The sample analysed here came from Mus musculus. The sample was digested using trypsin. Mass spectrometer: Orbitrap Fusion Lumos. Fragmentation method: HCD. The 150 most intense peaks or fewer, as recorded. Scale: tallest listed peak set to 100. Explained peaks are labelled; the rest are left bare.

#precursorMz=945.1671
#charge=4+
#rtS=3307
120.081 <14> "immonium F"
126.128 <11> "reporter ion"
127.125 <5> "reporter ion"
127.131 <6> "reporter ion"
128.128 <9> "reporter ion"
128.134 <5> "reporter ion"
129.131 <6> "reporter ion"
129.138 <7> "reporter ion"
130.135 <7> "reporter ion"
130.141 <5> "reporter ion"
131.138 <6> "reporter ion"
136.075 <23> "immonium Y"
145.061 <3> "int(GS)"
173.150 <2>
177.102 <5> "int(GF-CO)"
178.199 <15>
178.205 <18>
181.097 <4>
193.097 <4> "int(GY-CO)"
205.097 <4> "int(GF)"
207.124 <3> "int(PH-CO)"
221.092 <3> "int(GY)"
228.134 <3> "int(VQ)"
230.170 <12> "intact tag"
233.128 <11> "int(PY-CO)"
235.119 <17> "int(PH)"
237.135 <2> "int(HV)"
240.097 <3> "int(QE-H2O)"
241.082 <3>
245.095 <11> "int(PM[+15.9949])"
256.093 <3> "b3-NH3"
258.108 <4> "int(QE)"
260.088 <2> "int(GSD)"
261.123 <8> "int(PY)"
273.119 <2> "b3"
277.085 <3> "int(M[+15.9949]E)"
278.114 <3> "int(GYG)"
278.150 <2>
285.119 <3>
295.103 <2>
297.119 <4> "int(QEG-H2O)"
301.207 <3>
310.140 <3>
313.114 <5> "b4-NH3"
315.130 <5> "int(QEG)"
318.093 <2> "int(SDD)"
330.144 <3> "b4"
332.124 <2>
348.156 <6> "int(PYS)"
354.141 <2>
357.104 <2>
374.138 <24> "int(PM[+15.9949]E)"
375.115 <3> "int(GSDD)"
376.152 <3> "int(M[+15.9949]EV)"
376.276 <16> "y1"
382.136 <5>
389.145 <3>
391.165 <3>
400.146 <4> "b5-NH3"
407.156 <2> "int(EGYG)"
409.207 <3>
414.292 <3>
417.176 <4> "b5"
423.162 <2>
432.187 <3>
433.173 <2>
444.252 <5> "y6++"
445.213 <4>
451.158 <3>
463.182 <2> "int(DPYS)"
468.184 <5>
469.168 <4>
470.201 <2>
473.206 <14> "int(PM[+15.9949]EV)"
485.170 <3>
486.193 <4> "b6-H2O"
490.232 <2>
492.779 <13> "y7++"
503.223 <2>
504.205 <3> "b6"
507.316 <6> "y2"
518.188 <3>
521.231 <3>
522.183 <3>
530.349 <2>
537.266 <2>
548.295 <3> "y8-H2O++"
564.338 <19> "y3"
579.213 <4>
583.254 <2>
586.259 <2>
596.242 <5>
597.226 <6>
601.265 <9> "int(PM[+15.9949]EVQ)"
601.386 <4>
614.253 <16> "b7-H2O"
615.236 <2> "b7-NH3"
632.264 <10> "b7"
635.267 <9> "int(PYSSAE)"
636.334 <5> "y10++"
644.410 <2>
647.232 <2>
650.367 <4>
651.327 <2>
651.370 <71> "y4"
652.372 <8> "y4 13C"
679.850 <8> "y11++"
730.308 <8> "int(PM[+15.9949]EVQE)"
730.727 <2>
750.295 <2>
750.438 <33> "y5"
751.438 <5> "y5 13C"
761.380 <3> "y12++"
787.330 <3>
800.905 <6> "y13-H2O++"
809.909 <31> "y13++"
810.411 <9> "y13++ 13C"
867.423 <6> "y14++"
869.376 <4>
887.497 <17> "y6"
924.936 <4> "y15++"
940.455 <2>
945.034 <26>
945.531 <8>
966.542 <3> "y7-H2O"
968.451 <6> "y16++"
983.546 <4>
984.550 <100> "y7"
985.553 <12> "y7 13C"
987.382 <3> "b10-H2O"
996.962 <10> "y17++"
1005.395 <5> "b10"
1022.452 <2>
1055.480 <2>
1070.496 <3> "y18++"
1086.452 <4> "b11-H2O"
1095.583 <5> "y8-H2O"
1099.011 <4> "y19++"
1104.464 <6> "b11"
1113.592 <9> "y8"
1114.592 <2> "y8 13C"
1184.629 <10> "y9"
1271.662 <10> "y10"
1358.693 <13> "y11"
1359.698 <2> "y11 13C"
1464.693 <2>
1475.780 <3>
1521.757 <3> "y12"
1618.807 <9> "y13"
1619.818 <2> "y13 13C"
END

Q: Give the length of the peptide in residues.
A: The peptide has 34 residues.

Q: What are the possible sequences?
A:
1. QGSGSSQPM[+15.9949]EVQEGYGFGSDDPYSSAEPHVSGMK[+229.1629] (confidence 95%)

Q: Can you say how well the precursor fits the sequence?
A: The m/z should be 945.1675 in theory, so the error is -0.4 ppm.

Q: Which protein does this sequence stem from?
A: Transcription intermediary factor 1-beta (Trim28, Q62318), residues 436 to 469.

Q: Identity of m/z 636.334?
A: m/z 636.334 represents y10++, namely the last 10 residues (SAEPHVSGMK), charge 2+.